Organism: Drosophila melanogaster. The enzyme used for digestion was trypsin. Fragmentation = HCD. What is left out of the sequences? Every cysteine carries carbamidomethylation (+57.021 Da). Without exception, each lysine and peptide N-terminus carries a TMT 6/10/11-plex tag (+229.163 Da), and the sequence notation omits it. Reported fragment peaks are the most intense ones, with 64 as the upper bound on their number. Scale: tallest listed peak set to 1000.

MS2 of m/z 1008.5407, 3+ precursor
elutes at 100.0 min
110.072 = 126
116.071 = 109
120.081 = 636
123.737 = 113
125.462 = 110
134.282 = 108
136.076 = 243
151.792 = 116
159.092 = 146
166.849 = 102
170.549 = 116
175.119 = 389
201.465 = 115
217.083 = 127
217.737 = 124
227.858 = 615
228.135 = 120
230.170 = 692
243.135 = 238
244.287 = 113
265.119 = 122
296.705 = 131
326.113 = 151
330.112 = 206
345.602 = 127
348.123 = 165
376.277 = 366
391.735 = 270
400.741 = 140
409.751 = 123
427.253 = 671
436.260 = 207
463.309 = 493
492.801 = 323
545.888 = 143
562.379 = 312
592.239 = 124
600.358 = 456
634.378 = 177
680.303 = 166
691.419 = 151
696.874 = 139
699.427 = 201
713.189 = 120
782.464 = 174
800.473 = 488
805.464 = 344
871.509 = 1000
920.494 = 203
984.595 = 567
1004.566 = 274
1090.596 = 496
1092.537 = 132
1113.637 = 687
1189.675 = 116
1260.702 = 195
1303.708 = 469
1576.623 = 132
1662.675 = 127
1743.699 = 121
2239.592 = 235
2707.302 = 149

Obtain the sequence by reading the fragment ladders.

The precursor at m/z 1008.5407, charge 3+, has a neutral mass of 3022.600 Da.

The y series is read from the C-terminus and starts from water plus a proton (19.018):
y1 376.277: +357.259 = K(+229.16)
y2 463.309: +87.032 = S
y3 562.379: +99.070 = V
y4 691.419: +129.040 = E
y5 805.464: +114.045 = N
y6 920.494: +115.030 = D
y8 1090.596: +170.102 = a gap that may be A + V, or G + L/I (this step gives no order)
y9 1189.675: +99.079 = V
y? 1303.708: +114.033 = a mass that would fit N, or G + G
Gap from the last y ion to MH+: 1719.90 = a stretch of undetermined residues

From the N-terminus, the b series, with one proton (1.007) as its origin:
b? 600.358: +599.351 = a stretch of undetermined residues
b? 699.427: +99.069 = V
b? 800.473: +101.046 = T
b? 871.509: +71.036 = A
b? 984.595: +113.086 = L/I
b? 1113.637: +129.042 = E
b? 1260.702: +147.065 = F

The complement of y 1303.708 lies 460.20 from b 1260.702: a stretch of undetermined residues

Result: [gap 599.351]VTALEF[gap 460.20][gap 114.033]V[gap 170.102]DNEVSK, incomplete where a mass is shown. L = Leu or Ile.

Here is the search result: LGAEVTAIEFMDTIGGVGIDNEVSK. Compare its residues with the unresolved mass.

599.351: [TMT6plex]-LGAE, 599.348 by calculation
460.20: MDTI, 460.199 by calculation
114.033: GG, 114.043 by calculation
170.102: GI, 170.106 by calculation
Total: 3022.594 Da calculated, 3022.600 Da from the precursor.

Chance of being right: 99%
Fragment matches:
376.277 y1
463.309 y2
562.379 y3
691.419 y4
805.464 y5
920.494 y6
1090.596 y8
1189.675 y9
1303.708 y11
600.358 b4
699.427 b5
800.473 b6
871.509 b7
984.595 b8
1113.637 b9
1260.702 b10
782.464 b6-H2O
217.083 internal-DT
228.135 internal-IGG
243.135 internal-IE
330.112 internal-MDT-H2O
348.123 internal-MDT
120.081 imm(F)
230.170 tag ion